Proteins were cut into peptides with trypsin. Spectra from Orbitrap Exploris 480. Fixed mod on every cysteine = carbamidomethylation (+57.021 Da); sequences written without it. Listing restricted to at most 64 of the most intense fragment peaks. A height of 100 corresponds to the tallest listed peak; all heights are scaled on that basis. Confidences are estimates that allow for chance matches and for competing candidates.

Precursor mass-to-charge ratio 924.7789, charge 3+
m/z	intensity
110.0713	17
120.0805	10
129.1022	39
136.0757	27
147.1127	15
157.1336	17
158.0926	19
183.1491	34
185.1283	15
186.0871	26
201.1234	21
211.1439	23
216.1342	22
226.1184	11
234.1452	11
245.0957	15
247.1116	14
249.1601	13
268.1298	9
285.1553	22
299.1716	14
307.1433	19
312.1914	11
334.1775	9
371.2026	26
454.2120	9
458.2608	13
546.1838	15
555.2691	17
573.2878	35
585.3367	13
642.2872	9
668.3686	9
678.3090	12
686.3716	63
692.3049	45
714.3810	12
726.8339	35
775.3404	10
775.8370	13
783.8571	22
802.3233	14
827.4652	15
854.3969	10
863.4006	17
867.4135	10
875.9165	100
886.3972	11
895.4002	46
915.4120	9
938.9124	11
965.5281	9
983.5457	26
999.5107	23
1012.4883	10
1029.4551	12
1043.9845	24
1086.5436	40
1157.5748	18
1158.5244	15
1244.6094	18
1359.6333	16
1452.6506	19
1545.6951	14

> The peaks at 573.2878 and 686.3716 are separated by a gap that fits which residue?
The gap is 113.0838, which matches leucine or isoleucine (L/I), residue mass 113.0841.

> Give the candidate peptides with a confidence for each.
DISKEIPLSPM(ox)GEDSASGDIETLHSK
Estimated probability: 99%

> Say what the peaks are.
  147.11 y1
  234.15 y2
  371.20 y3
  585.34 y5
  714.38 y6
  827.47 y7
  999.51 y9
  1086.54 y10
  1157.57 y11
  1244.61 y12
  1359.63 y13
  1545.70 y15
  895.40 y17 2+
  938.91 y18 2+
  1043.98 y20 2+
  573.29 b5
  686.37 b6
  983.55 b9
  129.10 y1-H2O
  216.13 y2-H2O
  863.40 y17-CH4SO 2+
  886.40 y17-H2O 2+
  668.37 b6-H2O
  965.53 b9-H2O
  201.12 a2
  183.15 int IP-CO
  211.14 int IP
  245.10 int PM(ox)
  458.26 int ISKE
  546.18 int PM(ox)GED
  110.07 H immonium

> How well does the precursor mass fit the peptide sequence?
Calc. m/z 924.7796, error -0.8 ppm.

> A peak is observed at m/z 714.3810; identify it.
The ion at m/z 714.3810 is y6, corresponding to the last 6 residues (ETLHSK), charge 1+.

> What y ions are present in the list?
y1, y2, y3, y5, y6, y7, y9, y10, y11, y12, y13, y15, y17, y18 and y20.